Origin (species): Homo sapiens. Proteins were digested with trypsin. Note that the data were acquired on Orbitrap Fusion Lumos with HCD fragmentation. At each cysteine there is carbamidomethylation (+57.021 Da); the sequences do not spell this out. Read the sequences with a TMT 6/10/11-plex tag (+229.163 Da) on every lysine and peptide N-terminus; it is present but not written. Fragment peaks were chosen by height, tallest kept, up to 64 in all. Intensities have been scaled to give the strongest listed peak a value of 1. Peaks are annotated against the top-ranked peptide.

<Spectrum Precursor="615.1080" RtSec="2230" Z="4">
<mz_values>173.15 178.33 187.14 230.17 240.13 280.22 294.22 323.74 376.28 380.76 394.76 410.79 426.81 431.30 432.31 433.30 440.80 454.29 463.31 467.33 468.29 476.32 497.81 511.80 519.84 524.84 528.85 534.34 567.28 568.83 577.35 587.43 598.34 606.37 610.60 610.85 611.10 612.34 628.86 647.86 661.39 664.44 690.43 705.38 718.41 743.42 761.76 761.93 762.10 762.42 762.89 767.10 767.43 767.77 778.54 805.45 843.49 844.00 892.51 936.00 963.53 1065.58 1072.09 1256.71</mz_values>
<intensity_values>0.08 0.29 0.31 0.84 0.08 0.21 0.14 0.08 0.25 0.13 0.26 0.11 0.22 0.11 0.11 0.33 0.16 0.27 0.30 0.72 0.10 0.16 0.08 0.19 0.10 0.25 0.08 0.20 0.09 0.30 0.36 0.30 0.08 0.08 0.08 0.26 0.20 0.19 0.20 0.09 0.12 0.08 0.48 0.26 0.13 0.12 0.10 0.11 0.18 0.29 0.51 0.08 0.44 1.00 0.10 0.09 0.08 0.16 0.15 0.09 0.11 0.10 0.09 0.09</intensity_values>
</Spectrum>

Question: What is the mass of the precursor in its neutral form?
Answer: Mass (neutral) 2456.403 Da, computed as (m/z − 1.00728) × 4.

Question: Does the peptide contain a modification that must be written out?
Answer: No modification to report.

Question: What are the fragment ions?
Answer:
m/z 376.28: y1
m/z 463.31: y2
m/z 410.79: y3(2+)
m/z 467.33: y4(2+)
m/z 524.84: y5(2+)
m/z 661.39: y8(2+)
m/z 718.41: y9(2+)
m/z 761.93: y10(2+)
m/z 936.00: y13(2+)
m/z 587.43: b1
m/z 294.22: b1(2+)
m/z 394.76: b3(2+)
m/z 468.29: b4(2+)
m/z 511.80: b5(2+)
m/z 568.83: b6(2+)
m/z 612.34: b7(2+)
m/z 647.86: b8(2+)
m/z 705.38: b9(2+)
m/z 762.89: b10(2+)
m/z 610.60: parent-H2O(4+)
m/z 610.85: parent-NH3(4+)
m/z 230.17: intact tag
m/z 611.10: parent-NH3(4+) iso1

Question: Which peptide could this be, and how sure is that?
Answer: KSNFSNSADDIKSK
Posterior probability: 99%
Alternative assignments: nothing close